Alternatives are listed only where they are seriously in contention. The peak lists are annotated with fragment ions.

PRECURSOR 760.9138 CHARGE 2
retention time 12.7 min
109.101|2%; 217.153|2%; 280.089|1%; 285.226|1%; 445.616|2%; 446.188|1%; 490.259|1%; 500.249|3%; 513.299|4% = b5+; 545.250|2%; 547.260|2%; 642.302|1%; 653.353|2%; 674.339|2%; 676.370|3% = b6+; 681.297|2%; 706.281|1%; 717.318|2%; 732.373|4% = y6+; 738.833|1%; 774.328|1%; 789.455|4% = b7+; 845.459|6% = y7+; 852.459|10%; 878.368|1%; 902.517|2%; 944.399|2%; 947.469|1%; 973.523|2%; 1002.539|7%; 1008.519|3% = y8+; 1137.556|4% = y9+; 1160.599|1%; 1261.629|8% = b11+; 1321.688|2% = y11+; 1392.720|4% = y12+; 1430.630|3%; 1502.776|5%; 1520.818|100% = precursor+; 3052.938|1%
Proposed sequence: KAALEYLEDIDLK, near certain
Modified residues: none | Molecular formula: C69H113N15O23 | Precursor error: -0.2 ppm | Matched intensity: 68% | Backbone bonds with an ion: 7 of 12 | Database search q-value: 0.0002 | Taxon: Mus musculus | Neutral mass: 1519.813 Da | Residues the ladder does not order: A3-L4, E8-D11, L12-K13

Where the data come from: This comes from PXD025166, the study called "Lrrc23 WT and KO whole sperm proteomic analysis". Species of origin: Mus musculus. Sample details: material: sperm; genotype: wild type; extract: urea lysate, trypsin digest. For digestion, trypsin was used. Measured on timsTOF Pro.